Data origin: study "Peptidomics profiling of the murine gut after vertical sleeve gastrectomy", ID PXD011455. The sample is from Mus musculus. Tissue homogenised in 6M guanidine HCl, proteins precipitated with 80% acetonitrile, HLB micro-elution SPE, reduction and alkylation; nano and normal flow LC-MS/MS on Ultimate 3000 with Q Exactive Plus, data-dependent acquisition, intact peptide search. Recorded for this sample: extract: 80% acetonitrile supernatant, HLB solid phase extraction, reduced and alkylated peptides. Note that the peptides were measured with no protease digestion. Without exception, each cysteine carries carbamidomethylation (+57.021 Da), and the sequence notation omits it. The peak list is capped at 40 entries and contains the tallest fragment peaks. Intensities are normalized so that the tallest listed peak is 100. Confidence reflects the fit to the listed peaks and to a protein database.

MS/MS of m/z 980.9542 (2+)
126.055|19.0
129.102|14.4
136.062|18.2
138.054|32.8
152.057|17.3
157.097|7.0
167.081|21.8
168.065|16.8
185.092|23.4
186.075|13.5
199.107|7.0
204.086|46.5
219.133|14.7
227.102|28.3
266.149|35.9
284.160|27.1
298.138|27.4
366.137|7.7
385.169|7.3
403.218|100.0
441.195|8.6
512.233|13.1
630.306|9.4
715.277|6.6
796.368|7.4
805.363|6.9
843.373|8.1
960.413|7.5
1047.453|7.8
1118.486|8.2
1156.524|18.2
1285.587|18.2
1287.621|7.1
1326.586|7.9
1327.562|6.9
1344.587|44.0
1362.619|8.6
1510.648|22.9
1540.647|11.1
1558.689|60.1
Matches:
1. [+42.0106]-ATPEASGSGEKVEGSEPSVT | 90%
Modified residues: acetylation on the N-terminus
Chemical formula: C80H129N21O36
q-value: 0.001
Protein match: Cytochrome b5 type B (Cyb5b, Q9CQX2)
Location: 2-21
Protein's organism: Mus musculus
Observed mass: 1959.894 Da
Ions assigned:
mz,ion
219.133,y2
284.160,a3
298.138,internal PEA
385.169,internal PEAS
403.218,y4
441.195,b4
512.233,b5
805.363,y8
1285.587,b13
1287.621,y13-H2O
1362.619,y14
1558.689,b16